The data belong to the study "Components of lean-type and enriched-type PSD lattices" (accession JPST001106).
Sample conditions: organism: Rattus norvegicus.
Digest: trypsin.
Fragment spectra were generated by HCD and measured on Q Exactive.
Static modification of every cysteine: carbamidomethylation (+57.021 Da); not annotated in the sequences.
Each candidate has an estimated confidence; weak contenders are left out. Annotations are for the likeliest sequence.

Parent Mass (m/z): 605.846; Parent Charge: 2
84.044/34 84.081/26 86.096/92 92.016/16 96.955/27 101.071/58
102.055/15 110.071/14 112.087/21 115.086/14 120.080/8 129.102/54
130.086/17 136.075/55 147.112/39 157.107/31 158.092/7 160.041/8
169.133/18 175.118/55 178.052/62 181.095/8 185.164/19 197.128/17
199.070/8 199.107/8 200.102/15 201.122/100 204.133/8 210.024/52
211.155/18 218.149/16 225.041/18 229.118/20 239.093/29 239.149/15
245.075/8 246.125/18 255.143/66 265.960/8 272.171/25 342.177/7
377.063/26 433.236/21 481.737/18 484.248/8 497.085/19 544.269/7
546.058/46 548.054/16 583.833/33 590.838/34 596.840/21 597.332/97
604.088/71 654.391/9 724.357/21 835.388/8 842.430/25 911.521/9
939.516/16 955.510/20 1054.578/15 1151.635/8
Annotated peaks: 597.332 -> parent-NH3^2, 86.096 -> L/I immonium, 255.143 -> y2-NH3, 175.118 -> y1, 157.107 -> y1-H2O, 842.430 -> y8, 272.171 -> y2, 112.087 -> R-NH3 immonium, 596.840 -> parent-H2O^2, 955.510 -> y9, 939.516 -> b9, 239.149 -> b2-NH3, 1054.578 -> y10, 654.391 -> b6, 911.521 -> a9, 158.092 -> y1-NH3, 342.177 -> y3-NH3
Rank 1: RVLPTSPTSPR
Chance of being right: 99%
Also possible: nothing close
Mods: none
Elemental formula: C52H91N17O16
Theoretical neutral mass: 1209.6830 Da